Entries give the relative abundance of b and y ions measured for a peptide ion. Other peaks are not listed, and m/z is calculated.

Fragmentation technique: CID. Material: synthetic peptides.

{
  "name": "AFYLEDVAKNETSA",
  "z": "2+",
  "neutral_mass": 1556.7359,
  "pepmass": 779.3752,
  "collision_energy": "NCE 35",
  "peaks": {"278.135": [50, "y3"],"382.176": [60, "b3"],"407.177": [10, "y4"],"410.214": [20, "y8++"],"467.727": [20, "y9++"],"495.260": [40, "b4"],"519.269": [10, "b9++"],"521.220": [110, "y5"],"532.249": [20, "y10++"],"576.290": [50, "b10++"],"588.791": [20, "y11++"],"624.303": [140, "b5"],"640.812": [260, "b11++"],"649.315": [460, "y6"],"670.322": [120, "y12++"],"691.335": [999, "b12++"],"720.352": [480, "y7"],"734.851": [769, "b13++"],"739.330": [190, "b6"],"743.857": [789, "y13++"],"819.421": [120, "y8"],"838.398": [360, "b7"],"909.435": [460, "b8"],"934.448": [150, "y9"],"1037.530": [210, "b9"],"1063.490": [110, "y10"],"1151.573": [60, "b10"],"1176.574": [40, "y11"],"1280.616": [260, "b11"],"1339.638": [20, "y12"],"1381.663": [290, "b12"]}
}

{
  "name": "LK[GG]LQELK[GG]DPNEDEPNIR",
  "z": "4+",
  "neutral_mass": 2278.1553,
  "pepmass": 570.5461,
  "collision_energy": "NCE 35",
  "peaks": {"175.119": [20, "y1"],"250.153": [280, "y4++"],"288.203": [20, "y2"],"299.190": [40, "b4++"],"314.674": [20, "y5++"],"356.229": [80, "b2"],"363.711": [80, "b5++"],"372.188": [40, "y6++"],"402.246": [70, "y3"],"420.253": [300, "b6++"],"436.709": [40, "y7++"],"469.313": [40, "b3"],"469.925": [80, "b10+++"],"480.895": [10, "y11+++"],"493.731": [10, "y8++"],"499.299": [999, "y4"],"512.939": [270, "b11+++"],"518.590": [40, "y12+++"],"541.322": [609, "b7++"],"542.257": [549, "y9++"],"551.281": [220, "b12+++"],"561.604": [290, "y13+++"],"594.295": [420, "b13+++"],"597.372": [70, "b4"],"598.835": [539, "b8++"],"599.770": [430, "y10++"],"628.341": [160, "y5"],"641.985": [30, "y15+++"],"647.362": [20, "b9++"],"664.660": [20, "b15+++"],"702.355": [40, "b16+++"],"704.383": [210, "b10++"],"720.839": [400, "y11++"],"722.698": [60, "y16+++"],"726.414": [180, "b5"],"743.368": [260, "y6"],"768.904": [260, "b11++"],"777.381": [80, "y12++"],"826.418": [280, "b12++"],"839.499": [60, "b6"],"841.903": [100, "y13++"],"872.411": [30, "y7"],"890.939": [130, "b13++"],"996.487": [20, "b15++"]}
}

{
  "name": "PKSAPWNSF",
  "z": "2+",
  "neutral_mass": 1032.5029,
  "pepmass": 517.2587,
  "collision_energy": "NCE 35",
  "peaks": {"166.086": [264, "y1"],"226.155": [113, "b2"],"253.118": [245, "y2"],"313.187": [75, "b3"],"334.182": [57, "b6++"],"367.161": [94, "y3"],"384.224": [452, "b4"],"391.203": [113, "b7++"],"434.719": [999, "b8++"],"481.277": [245, "b5"],"553.241": [75, "y4"],"650.293": [754, "y5"],"667.356": [207, "b6"],"721.330": [75, "y6"],"781.399": [339, "b7"],"808.362": [94, "y7"],"868.431": [302, "b8"],"936.457": [38, "y8"]}
}

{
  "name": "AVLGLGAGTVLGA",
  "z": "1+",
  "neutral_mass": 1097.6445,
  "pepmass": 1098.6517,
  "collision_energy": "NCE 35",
  "peaks": {"454.302": [21, "b5"],"511.324": [42, "b6"],"582.361": [106, "b7"],"588.335": [42, "y7"],"639.382": [85, "b8"],"645.357": [213, "y8"],"740.430": [213, "b9"],"758.441": [64, "y9"],"815.462": [213, "y10"],"839.499": [786, "b10"],"928.546": [276, "y11"],"952.583": [999, "b11"],"1009.604": [425, "b12"],"1027.615": [21, "y12"]}
}

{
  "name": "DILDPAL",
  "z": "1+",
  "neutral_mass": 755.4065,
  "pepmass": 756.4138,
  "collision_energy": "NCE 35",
  "peaks": {"229.118": [40, "b2"],"300.192": [999, "y3"],"342.202": [20, "b3"],"415.219": [390, "y4"],"457.229": [170, "b4"],"528.303": [180, "y5"],"554.282": [130, "b5"],"625.319": [609, "b6"],"641.387": [40, "y6"]}
}

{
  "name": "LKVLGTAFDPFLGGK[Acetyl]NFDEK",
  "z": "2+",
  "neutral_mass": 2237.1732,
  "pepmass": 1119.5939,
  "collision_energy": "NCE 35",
  "peaks": {"454.339": [20, "b4"],"511.360": [10, "b5"],"538.251": [10, "y4"],"612.408": [20, "b6"],"652.294": [40, "y5"],"683.445": [40, "b7"],"813.894": [10, "y14++"],"822.399": [20, "y6"],"830.513": [70, "b8"],"879.421": [50, "y7"],"936.442": [170, "y8"],"945.540": [649, "b9"],"949.470": [30, "y17++"],"982.020": [40, "b18++"],"999.004": [20, "y18++"],"1046.541": [40, "b19++"],"1049.526": [60, "y9"],"1063.052": [10, "y19++"],"1189.662": [40, "b11"],"1196.595": [10, "y10"],"1293.647": [999, "y11"],"1302.746": [100, "b12"],"1359.767": [30, "b13"],"1408.674": [150, "y12"],"1416.789": [10, "b14"],"1555.743": [120, "y13"],"1586.894": [40, "b15"],"1626.780": [60, "y14"],"1700.937": [20, "b16"],"1727.828": [30, "y15"],"1784.849": [80, "y16"],"1848.005": [20, "b17"],"1897.933": [30, "y17"],"1963.032": [70, "b18"],"1997.001": [10, "y18"]}
}

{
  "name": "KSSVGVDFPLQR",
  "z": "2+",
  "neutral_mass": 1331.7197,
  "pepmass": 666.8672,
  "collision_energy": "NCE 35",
  "peaks": {"216.134": [30, "b2"],"303.166": [30, "b3"],"402.235": [50, "b4"],"416.262": [20, "y3"],"459.256": [30, "b5"],"513.314": [290, "y4"],"558.325": [120, "b6"],"559.304": [40, "y10++"],"602.820": [20, "y11++"],"660.383": [999, "y5"],"673.352": [290, "b7"],"775.410": [470, "y6"],"820.420": [90, "b8"],"874.478": [140, "y7"],"931.500": [639, "y8"],"1030.557": [160, "b10"],"1117.600": [240, "y10"],"1158.615": [50, "b11"],"1204.632": [330, "y11"]}
}

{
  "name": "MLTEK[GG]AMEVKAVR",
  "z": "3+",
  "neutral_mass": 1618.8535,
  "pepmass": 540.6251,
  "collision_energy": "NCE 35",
  "peaks": {"245.132": [90, "b2"],"286.698": [80, "y5++"],"345.224": [70, "y3"],"346.180": [40, "b3"],"351.219": [40, "y6++"],"394.702": [160, "b6++"],"416.739": [190, "y7++"],"452.258": [210, "y8++"],"460.222": [20, "b7++"],"473.319": [50, "y4"],"475.222": [20, "b4"],"524.744": [70, "b8++"],"572.388": [20, "y5"],"573.327": [170, "y9++"],"574.278": [120, "b9++"],"638.325": [190, "b10++"],"673.844": [30, "b11++"],"688.372": [999, "y11++"],"701.430": [20, "y6"],"717.360": [20, "b5"],"744.914": [150, "y12++"],"788.397": [180, "b6"],"832.471": [10, "y7"],"903.508": [20, "y8"],"1048.480": [10, "b8"]}
}